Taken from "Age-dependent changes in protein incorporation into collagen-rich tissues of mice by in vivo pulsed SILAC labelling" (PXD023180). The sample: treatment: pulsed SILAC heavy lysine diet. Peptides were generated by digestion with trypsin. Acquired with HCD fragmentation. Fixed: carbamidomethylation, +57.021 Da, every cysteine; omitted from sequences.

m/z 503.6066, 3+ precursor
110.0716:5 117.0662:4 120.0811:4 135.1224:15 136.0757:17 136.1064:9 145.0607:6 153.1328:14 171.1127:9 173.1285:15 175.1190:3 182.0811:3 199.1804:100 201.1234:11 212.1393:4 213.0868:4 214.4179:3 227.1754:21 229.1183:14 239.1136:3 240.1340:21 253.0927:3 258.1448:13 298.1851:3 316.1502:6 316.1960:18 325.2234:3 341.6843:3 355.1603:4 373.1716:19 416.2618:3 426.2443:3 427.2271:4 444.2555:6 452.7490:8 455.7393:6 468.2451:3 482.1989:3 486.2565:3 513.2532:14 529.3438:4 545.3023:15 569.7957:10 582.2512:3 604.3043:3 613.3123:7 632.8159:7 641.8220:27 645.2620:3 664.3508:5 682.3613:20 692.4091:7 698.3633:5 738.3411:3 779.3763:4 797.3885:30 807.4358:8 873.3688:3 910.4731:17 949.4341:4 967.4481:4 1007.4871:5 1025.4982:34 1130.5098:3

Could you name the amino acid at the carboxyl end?
It is lysine (K).

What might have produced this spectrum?
LLGSIDIDHTQYK[+6.0201], probability 0.99

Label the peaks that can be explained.
110.0716: imm. H, 117.0662: internal-GS-CO, 135.1224: y1-H2O, 136.0757: imm. Y, 136.1064: y1-NH3, 145.0607: internal-GS, 153.1328: y1, 171.1127: internal-LG, 173.1285: internal-SI-CO, 199.1804: a2, 201.1234: internal-SI, 227.1754: b2, 229.1183: internal-ID, 239.1136: internal-HT, 240.1340: internal-LGS-H2O, 253.0927: internal-DH, 258.1448: internal-LGS, 298.1851: y2-H2O, 316.1502: internal-SID, 316.1960: y2, 341.6843: y5++, 373.1716: internal-GSID, 426.2443: y3-H2O, 427.2271: y3-NH3, 444.2555: y3, 455.7393: y7++, 482.1989: internal-DHTQ, 513.2532: y8++, 545.3023: y4, 569.7957: y9++, 604.3043: y10-H2O++, 613.3123: y10++, 632.8159: y11-H2O++, 641.8220: y11++, 664.3508: y5-H2O, 682.3613: y5, 698.3633: y12++, 779.3763: y6-H2O, 797.3885: y6, 910.4731: y7, 1007.4871: y8-H2O, 1025.4982: y8

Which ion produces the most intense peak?
The ion at m/z 199.1804 is a2, corresponding to the first 2 residues (LL), charge 1+, minus CO.

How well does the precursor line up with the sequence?
The calculated m/z is 503.6065, so the error is +0.1 ppm.

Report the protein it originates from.
Myosin-2 (Myh2, G3UW82), residues 752 to 764; number of other genes with the same peptide: 3.

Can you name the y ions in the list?
y1, y2, y3, y4, y5, y6, y7, y8, y9, y10, y11 and y12.